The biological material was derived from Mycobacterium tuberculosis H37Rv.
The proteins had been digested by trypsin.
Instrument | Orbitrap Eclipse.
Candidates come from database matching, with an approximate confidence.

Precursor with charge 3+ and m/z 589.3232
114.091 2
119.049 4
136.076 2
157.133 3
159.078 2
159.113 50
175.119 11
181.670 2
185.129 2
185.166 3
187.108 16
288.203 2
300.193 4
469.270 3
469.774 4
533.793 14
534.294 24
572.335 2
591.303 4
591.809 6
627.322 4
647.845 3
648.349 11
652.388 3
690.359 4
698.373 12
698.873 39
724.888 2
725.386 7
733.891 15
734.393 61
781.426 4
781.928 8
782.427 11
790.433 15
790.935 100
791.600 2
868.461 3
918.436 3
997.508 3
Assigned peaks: 175.119 y1 +R; 288.203 y2 +I; 652.388 y5 +HQV; 781.426 y6 +E; 469.270 y7++ +R; 533.793 y8++ +E; 591.303 y9++ +D; 647.845 y10++ +L; 698.373 y11++ +T; 733.891 y12++ +A; 790.433 y13++ +L; 187.108 b2 +SV; 300.193 b3 +L; 690.359 b12++; 724.888 y12-H2O++; 725.386 y12-NH3++; 781.928 y13-NH3++; 159.113 a2; 469.774 y7++ isotope; 591.809 y9++ isotope; 782.427 y13-NH3++ isotope
Top candidate: SVLATLDEREHQVIR [very strong, 99%]
Mods: none | Monoisotopic mass: 1764.9482 Da | Precursor mass error: -0.3 ppm | Matched intensity: 42% | Species: Mycobacterium tuberculosis | Measured neutral mass: 1764.948 Da